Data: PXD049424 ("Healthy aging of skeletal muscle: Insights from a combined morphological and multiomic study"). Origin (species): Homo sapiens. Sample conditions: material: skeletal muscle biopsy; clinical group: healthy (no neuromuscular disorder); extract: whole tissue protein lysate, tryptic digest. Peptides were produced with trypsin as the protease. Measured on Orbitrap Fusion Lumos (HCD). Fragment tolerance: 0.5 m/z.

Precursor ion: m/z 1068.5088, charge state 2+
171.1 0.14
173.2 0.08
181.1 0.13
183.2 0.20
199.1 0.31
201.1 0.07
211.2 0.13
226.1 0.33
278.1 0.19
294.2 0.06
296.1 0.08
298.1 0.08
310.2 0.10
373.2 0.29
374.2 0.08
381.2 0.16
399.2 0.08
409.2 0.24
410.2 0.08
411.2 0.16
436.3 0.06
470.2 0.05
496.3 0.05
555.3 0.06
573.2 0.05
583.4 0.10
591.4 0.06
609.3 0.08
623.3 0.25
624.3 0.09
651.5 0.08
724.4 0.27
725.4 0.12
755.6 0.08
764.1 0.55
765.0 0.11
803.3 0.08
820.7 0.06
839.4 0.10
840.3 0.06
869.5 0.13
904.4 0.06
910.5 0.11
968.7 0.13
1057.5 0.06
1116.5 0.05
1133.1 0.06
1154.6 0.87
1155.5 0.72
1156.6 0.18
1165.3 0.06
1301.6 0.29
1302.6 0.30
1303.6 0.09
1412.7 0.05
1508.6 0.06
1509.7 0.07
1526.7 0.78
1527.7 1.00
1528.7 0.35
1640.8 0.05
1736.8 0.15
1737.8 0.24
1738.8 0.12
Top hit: AEPTPLPQ(+0.98)FPFADTPDTYK - 95%
Modifications: deamidation on Q8; Molecular formula: C100H142N20O32; Intensity explained: 60%; Bond coverage: 14 of 18; Organism: Homo sapiens; Measured neutral mass: 2135.003 Da
Annotation: {"173.2": "a2", "183.2": "b2-H2O", "201.1": "b2", "298.1": "b3", "310.2": "y2", "381.2": "b4-H2O", "399.2": "b4", "411.2": "y3", "496.3": "b5", "591.4": "b6-H2O", "609.3": "b6", "623.3": "y5", "624.3": "y5+i", "651.5": "y11²⁺", "724.4": "y6", "725.4": "y6+i", "764.1": "y13²⁺", "839.4": "y7", "840.3": "y7+i", "869.5": "y15²⁺", "910.5": "y8", "968.7": "y17²⁺", "1057.5": "y9", "1154.6": "y10", "1155.5": "y10+i", "1301.6": "y11", "1509.7": "y13-H2O", "1527.7": "y13", "1528.7": "y13+i", "1640.8": "y14", "1737.8": "y15", "1738.8": "y15+i"}